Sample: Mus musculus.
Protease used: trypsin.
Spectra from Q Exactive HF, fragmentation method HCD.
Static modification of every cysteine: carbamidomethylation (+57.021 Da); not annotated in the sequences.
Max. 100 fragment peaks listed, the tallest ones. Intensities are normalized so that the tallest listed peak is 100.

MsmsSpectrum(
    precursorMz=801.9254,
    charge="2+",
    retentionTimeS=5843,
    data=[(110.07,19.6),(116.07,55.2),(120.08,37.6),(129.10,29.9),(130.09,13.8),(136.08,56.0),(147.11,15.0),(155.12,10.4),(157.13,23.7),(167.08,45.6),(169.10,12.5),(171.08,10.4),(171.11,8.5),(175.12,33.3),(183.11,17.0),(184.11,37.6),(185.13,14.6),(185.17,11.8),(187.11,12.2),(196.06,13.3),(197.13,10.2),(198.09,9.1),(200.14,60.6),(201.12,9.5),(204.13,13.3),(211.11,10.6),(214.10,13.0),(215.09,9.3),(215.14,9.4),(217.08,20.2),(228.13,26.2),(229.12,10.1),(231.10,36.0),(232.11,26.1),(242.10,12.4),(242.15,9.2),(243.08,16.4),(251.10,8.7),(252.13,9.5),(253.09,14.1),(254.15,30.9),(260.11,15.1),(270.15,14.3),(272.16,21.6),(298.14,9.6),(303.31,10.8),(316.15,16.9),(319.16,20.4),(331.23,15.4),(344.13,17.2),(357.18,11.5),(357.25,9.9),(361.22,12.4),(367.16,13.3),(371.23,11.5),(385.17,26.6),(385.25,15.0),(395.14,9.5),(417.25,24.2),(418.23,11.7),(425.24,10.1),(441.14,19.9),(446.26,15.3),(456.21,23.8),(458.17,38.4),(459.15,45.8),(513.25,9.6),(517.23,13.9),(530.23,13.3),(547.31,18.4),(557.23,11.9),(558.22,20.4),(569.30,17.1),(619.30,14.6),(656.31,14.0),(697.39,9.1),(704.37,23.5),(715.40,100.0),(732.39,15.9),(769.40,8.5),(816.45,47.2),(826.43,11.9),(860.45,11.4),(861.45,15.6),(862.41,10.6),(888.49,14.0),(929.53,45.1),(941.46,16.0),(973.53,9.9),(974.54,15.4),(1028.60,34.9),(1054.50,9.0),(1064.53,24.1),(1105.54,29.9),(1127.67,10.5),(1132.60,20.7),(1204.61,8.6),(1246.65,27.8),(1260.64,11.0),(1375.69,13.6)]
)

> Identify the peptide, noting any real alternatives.
QMTDVVLTPATDALK - confident, 99%

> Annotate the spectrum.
[(147.11, "y1"), (331.23, "y3"), (446.26, "y4"), (547.31, "y5"), (715.40, "y7"), (816.45, "y8"), (929.53, "y9"), (1028.60, "y10"), (1127.67, "y11"), (260.11, "b2"), (129.10, "y1-H2O"), (130.09, "y1-NH3"), (697.39, "y7-H2O"), (242.10, "b2-H2O"), (243.08, "b2-NH3"), (344.13, "b3-NH3"), (458.17, "b4-H2O"), (459.15, "b4-NH3"), (557.23, "b5-H2O"), (558.22, "b5-NH3"), (656.31, "b6-H2O"), (769.40, "b7-H2O"), (232.11, "a2"), (252.13, "internal TPA-H2O"), (270.15, "internal TPA"), (298.14, "internal TDV-H2O"), (316.15, "internal TDV"), (385.17, "internal PATD"), (456.21, "internal PATDA"), (569.30, "internal PATDAL")]
Looks chimeric with: FLHDPSATQGFVGCALSSNIQR (3+, m/z 802.40): y1 175.12, b4 513.25, y6 704.37, y8 888.49, b10 1054.50, y10 1105.54, y11 1204.61